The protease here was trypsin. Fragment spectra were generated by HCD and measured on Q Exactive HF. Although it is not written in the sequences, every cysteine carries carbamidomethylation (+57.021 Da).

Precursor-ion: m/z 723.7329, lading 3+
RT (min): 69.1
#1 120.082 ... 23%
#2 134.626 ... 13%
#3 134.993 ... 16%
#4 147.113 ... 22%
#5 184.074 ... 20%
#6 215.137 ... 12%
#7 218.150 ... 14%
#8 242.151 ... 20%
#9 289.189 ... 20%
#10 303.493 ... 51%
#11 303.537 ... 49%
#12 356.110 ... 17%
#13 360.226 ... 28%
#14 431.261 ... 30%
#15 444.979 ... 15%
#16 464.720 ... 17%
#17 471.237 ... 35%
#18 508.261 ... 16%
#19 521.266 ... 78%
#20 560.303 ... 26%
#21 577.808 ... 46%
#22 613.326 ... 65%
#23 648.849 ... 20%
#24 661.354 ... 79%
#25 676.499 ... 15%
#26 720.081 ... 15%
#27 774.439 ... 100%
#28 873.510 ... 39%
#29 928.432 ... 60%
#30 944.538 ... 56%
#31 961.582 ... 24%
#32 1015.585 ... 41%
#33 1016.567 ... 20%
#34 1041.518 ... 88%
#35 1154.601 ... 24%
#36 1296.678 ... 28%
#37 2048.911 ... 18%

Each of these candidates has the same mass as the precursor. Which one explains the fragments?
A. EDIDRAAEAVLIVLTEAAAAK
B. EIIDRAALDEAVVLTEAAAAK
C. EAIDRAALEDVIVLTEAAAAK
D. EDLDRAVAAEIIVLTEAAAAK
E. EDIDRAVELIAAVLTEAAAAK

EDIDRAVELIAAVLTEAAAAK, candidate E. Count the b and y ions that match: 11 for A, 12 for B, 11 for C, 12 for D and 20 for E.

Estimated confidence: secure, 99%
Peaks accounted for:
ion	m/z
y1	147.11
int(LT)	215.14
y2	218.15
int(AAV)	242.15
y3	289.19
y4	360.23
y5	431.26
b8++	464.72
b9++	521.27
y6	560.30
b10++	577.81
b11++	613.33
b12++	648.85
y7	661.35
y8	774.44
y9	873.51
b8	928.43
y10	944.54
y11	1015.59
b9	1041.52
b10	1154.60
b12	1296.68